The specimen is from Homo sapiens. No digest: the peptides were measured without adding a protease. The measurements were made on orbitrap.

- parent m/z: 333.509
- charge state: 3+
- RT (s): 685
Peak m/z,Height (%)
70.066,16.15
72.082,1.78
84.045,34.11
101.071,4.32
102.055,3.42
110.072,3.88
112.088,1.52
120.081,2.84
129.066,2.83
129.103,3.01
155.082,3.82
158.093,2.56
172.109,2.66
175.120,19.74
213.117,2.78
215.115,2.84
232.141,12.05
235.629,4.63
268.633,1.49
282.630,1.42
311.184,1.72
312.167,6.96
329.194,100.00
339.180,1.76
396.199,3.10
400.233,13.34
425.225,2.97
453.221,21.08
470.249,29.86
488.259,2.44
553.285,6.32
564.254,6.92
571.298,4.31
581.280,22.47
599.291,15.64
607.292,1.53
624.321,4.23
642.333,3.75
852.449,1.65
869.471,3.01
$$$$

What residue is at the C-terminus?
It is arginine (R).

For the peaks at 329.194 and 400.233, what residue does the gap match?
With a residue mass of 71.037, alanine (A) matches the gap of 71.039.

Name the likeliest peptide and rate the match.
QPMLEAPGR, 99%

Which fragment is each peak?
329.194 y3+ | 84.045 immonium E-H2O | 470.249 b4+ | 581.280 b5-H2O+ | 453.221 b4-NH3+ | 175.120 y1+ | 70.066 immonium P | 599.291 b5+ | 400.233 y4+ | 232.141 y2+ | 312.167 y3-NH3+ | 101.071 a1+ | 571.298 a5+ | 155.082 int PG | 102.055 immonium E | 215.115 y2-NH3+ | 158.093 y1-NH3+ | 311.184 y3-H2O+ | 852.449 y8-H2O+ | 112.088 immonium R-NH3

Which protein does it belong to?
Junctophilin-4 (JPH4, Q96JJ6), residues 417 to 425.